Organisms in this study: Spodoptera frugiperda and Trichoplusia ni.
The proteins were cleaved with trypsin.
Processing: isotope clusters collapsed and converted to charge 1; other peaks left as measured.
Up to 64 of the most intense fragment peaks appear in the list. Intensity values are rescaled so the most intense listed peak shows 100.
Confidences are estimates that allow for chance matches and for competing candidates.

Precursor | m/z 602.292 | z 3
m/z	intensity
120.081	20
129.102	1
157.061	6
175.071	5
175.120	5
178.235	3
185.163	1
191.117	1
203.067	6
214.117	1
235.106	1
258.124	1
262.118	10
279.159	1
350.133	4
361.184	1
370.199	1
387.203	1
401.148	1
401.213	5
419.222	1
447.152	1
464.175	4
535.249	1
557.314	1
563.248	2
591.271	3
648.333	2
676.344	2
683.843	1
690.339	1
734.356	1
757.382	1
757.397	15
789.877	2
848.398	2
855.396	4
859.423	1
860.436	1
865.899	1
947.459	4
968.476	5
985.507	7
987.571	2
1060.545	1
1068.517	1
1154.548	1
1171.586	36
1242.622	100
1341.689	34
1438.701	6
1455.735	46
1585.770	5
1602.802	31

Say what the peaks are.
175.120,y1
401.213,y3
557.314,y4
279.159,y4^2
757.397,y6
985.507,y8
1171.586,y9
1242.622,y10
1341.689,y11
1455.735,y12
1602.802,y13
859.423,y14^2
203.067,b2
350.133,b3
464.175,b4
563.248,b5
370.199,y6-18^2
855.396,y7-17
968.476,y8-17
1154.548,y9-17
1438.701,y12-17
1585.770,y13-17
447.152,b4-17
175.071,a2
535.249,a5
214.117,int(NV)
258.124,int(AW)
262.118,int(FN)
361.184,int(FNV)
120.081,imm(F)

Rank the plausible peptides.
SDFNVAWLDAERPER (almost certain)

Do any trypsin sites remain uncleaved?
No.

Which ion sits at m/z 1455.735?
The ion y12 accounts for m/z 1455.735: the last 12 residues (NVAWLDAERPER), charge 1+.

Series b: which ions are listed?
b2, b3, b4 and b5.